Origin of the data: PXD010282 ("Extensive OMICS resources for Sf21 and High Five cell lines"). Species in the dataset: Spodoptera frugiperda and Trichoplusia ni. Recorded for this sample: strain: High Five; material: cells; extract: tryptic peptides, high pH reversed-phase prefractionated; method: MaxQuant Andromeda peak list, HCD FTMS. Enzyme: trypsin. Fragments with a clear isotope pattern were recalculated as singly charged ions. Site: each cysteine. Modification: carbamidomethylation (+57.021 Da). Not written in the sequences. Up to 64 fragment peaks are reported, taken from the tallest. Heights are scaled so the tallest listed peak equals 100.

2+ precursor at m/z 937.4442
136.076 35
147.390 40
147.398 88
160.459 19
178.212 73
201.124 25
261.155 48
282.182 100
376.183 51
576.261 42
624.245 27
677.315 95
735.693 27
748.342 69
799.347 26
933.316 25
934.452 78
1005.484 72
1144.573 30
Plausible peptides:
1) ISVYYNEASVATAEN(+0.98)GGK (confidence 0.90)
Elemental formula: C81H124N20O31 | Calculated mass: 1872.8741 Da | Mass error: -0.2 ppm | Matched intensity: 64% | Bond coverage: 8 of 17 | Observed mass: 1872.874 Da
Peak annotations:
136.076 35 Y immonium
147.390 40 unassigned
147.398 88 unassigned
160.459 19 unassigned
178.212 73 unassigned
201.124 25 b2
261.155 48 y3
282.182 100 b3-H2O
376.183 51 y4
576.261 42 y6
624.245 27 unassigned
677.315 95 y7
735.693 27 unassigned
748.342 69 y8
799.347 26 unassigned
933.316 25 unassigned
934.452 78 y10
1005.484 72 y11
1144.573 30 unassigned